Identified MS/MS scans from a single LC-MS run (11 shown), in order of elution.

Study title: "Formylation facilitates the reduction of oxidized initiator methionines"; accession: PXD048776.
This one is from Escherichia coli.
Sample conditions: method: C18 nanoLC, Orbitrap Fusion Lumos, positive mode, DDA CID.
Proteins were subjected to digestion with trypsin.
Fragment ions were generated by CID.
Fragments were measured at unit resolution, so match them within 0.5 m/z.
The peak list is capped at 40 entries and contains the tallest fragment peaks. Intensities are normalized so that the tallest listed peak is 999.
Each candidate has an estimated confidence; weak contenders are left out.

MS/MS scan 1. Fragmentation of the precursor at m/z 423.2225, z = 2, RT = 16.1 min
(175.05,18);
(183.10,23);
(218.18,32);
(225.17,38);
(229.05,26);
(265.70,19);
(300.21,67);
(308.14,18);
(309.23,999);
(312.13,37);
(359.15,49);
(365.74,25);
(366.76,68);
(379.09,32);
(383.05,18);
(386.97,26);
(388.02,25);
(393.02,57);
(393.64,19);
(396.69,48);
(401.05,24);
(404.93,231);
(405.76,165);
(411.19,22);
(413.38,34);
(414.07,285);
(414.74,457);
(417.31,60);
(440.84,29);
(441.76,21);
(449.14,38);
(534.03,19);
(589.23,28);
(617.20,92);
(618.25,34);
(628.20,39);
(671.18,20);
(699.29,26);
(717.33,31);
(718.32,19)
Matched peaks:
y1 175.05
y2 312.13
y3 449.14
y5 617.20
y5^2+ 309.23
y6^2+ 366.76
b2 229.05
b3-H2O 308.14
b4-H2O 379.09
p-H2O^2+ 414.07
y5 iso1 618.25
Possible peptides:
1) LDPAHHR: 95%
Mods: none
Monoisotopic mass: 844.4304 Da

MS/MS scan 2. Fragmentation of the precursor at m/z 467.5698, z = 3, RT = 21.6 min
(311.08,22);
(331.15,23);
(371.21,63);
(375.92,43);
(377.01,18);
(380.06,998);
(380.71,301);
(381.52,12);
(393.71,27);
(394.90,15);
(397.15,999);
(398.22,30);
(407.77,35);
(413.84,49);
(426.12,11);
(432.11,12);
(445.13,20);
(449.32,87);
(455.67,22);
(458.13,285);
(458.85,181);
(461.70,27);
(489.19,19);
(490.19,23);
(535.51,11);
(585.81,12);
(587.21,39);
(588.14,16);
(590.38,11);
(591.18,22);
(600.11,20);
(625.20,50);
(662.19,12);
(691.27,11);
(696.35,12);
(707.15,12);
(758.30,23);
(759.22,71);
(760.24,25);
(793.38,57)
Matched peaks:
y3 331.15
y4 458.85
y5 587.21
b7^2+ 407.77
y5 iso1 588.14
Possible peptides:
1) LTHSM(ox)EVQQVGR: 90%
Mods: oxidation on M5
Monoisotopic mass: 1399.6878 Da

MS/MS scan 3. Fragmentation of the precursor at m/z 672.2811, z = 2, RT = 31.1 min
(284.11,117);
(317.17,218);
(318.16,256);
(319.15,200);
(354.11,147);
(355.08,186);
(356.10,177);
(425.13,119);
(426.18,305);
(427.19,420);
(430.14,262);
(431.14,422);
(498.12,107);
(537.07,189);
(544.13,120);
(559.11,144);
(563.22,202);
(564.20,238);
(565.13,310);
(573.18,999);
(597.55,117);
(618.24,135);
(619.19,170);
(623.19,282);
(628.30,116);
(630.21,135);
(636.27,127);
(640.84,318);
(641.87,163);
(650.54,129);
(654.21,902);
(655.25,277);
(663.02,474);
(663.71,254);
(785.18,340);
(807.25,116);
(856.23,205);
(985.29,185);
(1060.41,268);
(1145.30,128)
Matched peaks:
y4 537.07
y6 785.18
y7 856.23
y8 985.29
y9 1145.30
y9^2+ 573.18
b5 559.11
b7 807.25
p-H2O^2+ 663.02
Possible peptides:
1) VVC(cam)EATM(ox)MC(cam)AR: 98%
Mods: carbamidomethylation on C3, oxidation on M7 and carbamidomethylation on C9
Monoisotopic mass: 1342.5502 Da

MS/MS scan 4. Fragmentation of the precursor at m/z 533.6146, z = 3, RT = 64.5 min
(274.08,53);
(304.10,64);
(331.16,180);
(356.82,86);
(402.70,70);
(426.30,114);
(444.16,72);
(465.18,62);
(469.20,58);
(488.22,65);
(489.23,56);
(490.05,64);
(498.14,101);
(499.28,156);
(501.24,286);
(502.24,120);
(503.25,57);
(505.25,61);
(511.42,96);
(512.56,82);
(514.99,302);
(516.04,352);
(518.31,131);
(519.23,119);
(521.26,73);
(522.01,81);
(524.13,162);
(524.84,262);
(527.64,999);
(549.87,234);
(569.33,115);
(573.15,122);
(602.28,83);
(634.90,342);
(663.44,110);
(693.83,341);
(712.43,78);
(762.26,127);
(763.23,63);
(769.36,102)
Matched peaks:
y2 274.08
y3 331.16
y4 444.16
y5 501.24
y6 602.28
b10^2+ 499.28
b11^2+ 549.87
b13^2+ 634.90
b14^2+ 663.44
b12-H2O^2+ 569.33
b8-H2O^2+ or y4-H2O 426.30
p-H2O^3+ 527.64
y5 iso1 502.24
Possible peptides:
1) APVEQWSAGATGLGVR: 90%
Mods: none
Monoisotopic mass: 1597.8213 Da

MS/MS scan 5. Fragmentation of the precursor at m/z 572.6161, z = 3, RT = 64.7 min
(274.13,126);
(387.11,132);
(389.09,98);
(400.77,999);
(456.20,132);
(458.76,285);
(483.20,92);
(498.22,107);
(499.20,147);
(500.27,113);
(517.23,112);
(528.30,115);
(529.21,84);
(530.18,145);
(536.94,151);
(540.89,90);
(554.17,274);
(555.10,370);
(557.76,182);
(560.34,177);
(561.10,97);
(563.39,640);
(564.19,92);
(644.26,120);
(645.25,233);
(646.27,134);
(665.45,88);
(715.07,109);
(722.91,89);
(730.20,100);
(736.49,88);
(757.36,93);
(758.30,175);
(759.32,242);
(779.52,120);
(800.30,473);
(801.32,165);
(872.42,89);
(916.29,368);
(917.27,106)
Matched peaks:
y3 389.09
y4 517.23
y6 800.30
y6^2+ 400.77
y9^2+ 557.76
y11^2+ 665.45
y12^2+ 722.91
y13^2+ 779.52
b4 387.11
b7 730.20
b9 916.29
b9^2+ 458.76
b13^2+ 715.07
y4-H2O 499.20
b10-H2O^2+ 498.22
b5-H2O or y7-H2O^2+ 456.20
y6 iso1 801.32
b9 iso1 917.27
Possible peptides:
1) SALDSQQGEPWQTIR: 99%
Mods: none
Monoisotopic mass: 1714.8275 Da

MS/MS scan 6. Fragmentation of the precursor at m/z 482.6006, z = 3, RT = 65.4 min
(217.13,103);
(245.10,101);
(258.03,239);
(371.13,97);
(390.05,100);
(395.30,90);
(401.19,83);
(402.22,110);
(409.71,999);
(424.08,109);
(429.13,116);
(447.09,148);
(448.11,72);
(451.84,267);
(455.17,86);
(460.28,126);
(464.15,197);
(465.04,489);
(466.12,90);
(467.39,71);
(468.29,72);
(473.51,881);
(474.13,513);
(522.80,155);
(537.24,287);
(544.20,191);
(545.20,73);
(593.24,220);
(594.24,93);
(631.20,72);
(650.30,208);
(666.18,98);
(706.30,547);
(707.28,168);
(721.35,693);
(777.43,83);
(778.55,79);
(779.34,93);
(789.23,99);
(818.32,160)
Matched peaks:
y3 402.22
y4 473.51
y5 544.20
y8^2+ 429.13
y11^2+ 631.20
b7 789.23
b7^2+ 395.30
b8^2+ 451.84
b10^2+ 522.80
y4-H2O 455.17
y5 iso1 545.20
Possible peptides:
1) AIQYNQAIAALNR: 90%
Mods: none
Monoisotopic mass: 1444.7787 Da

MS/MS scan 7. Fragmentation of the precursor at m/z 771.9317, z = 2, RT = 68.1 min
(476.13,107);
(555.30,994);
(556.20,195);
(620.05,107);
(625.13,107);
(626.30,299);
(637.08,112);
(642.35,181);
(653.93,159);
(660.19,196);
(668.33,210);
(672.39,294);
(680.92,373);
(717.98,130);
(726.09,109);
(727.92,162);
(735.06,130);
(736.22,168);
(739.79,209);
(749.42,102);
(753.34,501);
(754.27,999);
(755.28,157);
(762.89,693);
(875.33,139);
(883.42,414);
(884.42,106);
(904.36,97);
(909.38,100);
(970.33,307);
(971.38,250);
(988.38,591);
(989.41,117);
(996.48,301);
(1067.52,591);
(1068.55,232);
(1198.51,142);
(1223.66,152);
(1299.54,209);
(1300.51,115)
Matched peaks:
y5 555.30
y6 668.33
y8 883.42
y9 996.48
y10 1067.52
y12 1223.66
b5 476.13
b7 660.19
b9 875.33
b10 988.38
b12 1198.51
b13 1299.54
y13-H2O^2+ 653.93
b10-H2O 970.33
p-H2O^2+ 762.89
y5 iso1 556.20
y8 iso1 884.42
b10 iso1 989.41
y10 iso1 1068.55
b13 iso1 1300.51
Possible peptides:
1) M(ox)ATGVAINTLPLTPK: 99%
Mods: oxidation on M1
Monoisotopic mass: 1541.8487 Da

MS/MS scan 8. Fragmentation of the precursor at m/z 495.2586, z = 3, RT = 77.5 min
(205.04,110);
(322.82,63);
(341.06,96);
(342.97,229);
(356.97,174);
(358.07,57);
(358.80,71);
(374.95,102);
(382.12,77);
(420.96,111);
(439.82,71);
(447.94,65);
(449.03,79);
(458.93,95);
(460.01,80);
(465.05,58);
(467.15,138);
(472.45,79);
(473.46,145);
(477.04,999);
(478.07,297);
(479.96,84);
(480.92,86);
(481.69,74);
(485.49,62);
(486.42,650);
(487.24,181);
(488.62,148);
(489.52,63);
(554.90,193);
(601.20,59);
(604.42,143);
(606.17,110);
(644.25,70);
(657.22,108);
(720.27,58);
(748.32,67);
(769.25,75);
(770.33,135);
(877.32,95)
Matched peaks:
y5 606.17
y6 769.25
y7^2+ 420.96
b6 644.25
b6^2+ 322.82
b8^2+ 439.82
Possible peptides:
1) IFNAVVAYGC(cam)ELK: 90%
Mods: carbamidomethylation on C10
Monoisotopic mass: 1482.7541 Da

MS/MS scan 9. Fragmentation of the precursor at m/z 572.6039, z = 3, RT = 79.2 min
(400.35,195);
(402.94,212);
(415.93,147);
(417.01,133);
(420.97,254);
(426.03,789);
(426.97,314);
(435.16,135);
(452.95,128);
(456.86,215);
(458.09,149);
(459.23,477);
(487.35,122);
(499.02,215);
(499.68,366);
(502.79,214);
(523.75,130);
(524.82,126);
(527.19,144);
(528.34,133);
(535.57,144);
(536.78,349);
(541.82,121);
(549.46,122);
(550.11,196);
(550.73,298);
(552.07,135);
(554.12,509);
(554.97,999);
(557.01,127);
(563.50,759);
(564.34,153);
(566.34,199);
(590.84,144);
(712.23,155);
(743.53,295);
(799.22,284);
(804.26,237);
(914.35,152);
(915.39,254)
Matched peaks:
y4 552.07
y5 712.23
y6 799.22
y7^2+ 456.86
b7 804.26
b7^2+ 402.94
b8^2+ 459.23
b9^2+ 502.79
Possible peptides:
1) IM(ox)DELSVISC(cam)DVYR: 90%
Mods: oxidation on M2 and carbamidomethylation on C10
Monoisotopic mass: 1714.7906 Da

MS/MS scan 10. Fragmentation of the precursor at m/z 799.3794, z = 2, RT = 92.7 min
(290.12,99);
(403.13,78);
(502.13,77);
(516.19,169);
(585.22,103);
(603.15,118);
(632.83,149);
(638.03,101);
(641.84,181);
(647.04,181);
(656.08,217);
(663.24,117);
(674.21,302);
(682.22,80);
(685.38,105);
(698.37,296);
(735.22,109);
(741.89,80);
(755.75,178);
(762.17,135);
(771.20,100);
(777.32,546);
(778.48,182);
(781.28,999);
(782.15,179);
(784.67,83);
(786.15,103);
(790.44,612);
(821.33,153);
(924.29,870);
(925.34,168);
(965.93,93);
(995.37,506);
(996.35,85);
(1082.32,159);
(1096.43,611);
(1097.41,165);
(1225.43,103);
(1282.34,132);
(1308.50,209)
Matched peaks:
y2 290.12
y3 403.13
y4 516.19
y5 663.24
y6 777.32
y7 924.29
y8 995.37
y9 1096.43
y10 1225.43
y11^2+ 641.84
y12^2+ 698.37
y13^2+ 741.89
b5 502.13
b6 603.15
b7 674.21
b8 821.33
b10 1082.32
b12 1308.50
y11-H2O^2+ 632.83
b6-H2O 585.22
p-H2O^2+ 790.44
y6 iso1 778.48
y7 iso1 925.34
y8 iso1 996.35
y9 iso1 1097.41
Possible peptides:
1) DSLGETAFNM(ox)LLDR: 99%
Mods: oxidation on M10
Monoisotopic mass: 1596.7454 Da

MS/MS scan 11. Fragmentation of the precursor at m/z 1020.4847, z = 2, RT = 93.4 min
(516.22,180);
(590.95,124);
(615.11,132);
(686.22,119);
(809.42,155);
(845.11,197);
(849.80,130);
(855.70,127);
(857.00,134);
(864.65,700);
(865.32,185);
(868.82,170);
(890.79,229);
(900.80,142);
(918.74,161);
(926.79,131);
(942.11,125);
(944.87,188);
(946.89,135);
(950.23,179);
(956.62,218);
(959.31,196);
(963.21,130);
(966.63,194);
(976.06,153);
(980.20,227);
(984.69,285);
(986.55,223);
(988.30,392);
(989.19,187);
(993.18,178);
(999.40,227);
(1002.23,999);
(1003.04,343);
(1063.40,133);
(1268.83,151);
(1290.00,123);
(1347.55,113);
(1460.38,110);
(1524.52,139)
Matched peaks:
y5 516.22
y9 959.31
y12 1347.55
y17^2+ 946.89
b13 1524.52
b8-H2O 950.23
b9-H2O 1063.40
Possible peptides:
1) M(ox)TDSELM(ox)QLSEQVGQALK: 90%
Mods: oxidation on M1 and oxidation on M7
Monoisotopic mass: 2038.9551 Da